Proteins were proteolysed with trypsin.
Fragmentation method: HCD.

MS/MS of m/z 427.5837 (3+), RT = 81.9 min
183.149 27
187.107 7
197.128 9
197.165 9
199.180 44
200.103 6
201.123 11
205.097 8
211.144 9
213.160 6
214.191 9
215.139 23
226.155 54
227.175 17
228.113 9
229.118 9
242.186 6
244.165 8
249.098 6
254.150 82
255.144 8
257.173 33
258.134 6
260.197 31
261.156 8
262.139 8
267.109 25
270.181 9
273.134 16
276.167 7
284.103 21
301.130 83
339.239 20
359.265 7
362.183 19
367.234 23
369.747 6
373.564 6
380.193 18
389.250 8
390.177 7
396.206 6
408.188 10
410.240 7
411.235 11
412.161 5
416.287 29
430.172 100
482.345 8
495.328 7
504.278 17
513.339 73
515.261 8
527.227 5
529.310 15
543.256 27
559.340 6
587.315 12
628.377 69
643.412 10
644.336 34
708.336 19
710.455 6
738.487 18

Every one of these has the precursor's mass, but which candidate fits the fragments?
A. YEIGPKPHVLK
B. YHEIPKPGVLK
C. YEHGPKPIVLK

Selected: B, YHEIPKPGVLK.

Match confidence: firm
Identified fragments:
430.172	b3
301.130	b2
254.150	internal-PGV
513.339	y5
257.173	y5++
260.197	y2
416.287	y4
543.256	b4
367.234	internal-PGVL
339.239	internal-IPK
362.183	internal-HEI-H2O
380.193	internal-HEI
738.487	y7
273.134	a2
270.181	internal-GVL
515.261	a4
359.265	y3
242.186	y2-H2O
369.747	y7++
559.340	y10++
412.161	b3-H2O